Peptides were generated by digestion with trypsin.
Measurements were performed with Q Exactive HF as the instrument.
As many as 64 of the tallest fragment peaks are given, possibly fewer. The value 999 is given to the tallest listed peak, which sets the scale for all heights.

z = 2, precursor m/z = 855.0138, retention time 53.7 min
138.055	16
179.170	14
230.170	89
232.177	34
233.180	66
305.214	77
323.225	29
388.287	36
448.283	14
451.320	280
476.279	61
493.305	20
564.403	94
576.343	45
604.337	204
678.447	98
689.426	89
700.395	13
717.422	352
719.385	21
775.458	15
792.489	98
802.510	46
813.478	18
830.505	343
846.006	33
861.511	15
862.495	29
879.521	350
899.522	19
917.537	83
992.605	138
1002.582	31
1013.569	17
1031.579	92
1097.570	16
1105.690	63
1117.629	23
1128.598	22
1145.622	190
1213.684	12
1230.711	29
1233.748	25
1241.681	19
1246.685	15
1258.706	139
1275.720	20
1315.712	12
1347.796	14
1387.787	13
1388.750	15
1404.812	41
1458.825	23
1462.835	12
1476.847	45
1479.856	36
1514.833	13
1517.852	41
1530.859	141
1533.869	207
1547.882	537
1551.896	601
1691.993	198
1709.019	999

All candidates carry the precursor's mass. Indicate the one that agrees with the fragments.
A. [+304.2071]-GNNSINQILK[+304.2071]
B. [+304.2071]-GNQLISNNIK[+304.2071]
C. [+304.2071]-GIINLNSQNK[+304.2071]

B. In terms of matched b and y ions, the counts are 7 for A, 17 for B and 3 for C.

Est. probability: 99%
Fragment annotation: 305.214 tag ion | 448.283 a2+ | 451.320 y1+ | 476.279 b2+ | 564.403 y2+ | 576.343 a3+ | 604.337 b3+ | 678.447 y3+ | 689.426 a4+ | 700.395 b4-NH3+ | 717.422 b4+ | 775.458 y4-NH3+ | 792.489 y4+ | 802.510 a5+ | 813.478 b5-NH3+ | 830.505 b5+ | 846.006 prec-H2O++ | 861.511 y5-H2O+ | 862.495 y5-NH3+ | 879.521 y5+ | 899.522 b6-H2O+ | 917.537 b6+ | 992.605 y6+ | 1013.569 b7-H2O+ | 1031.579 b7+ | 1105.690 y7+ | 1117.629 a8+ | 1128.598 b8-NH3+ | 1145.622 b8+ | 1230.711 a9+ | 1233.748 y8+ | 1241.681 b9-NH3+ | 1258.706 b9+ | 1347.796 y9+ | 1709.019 prec+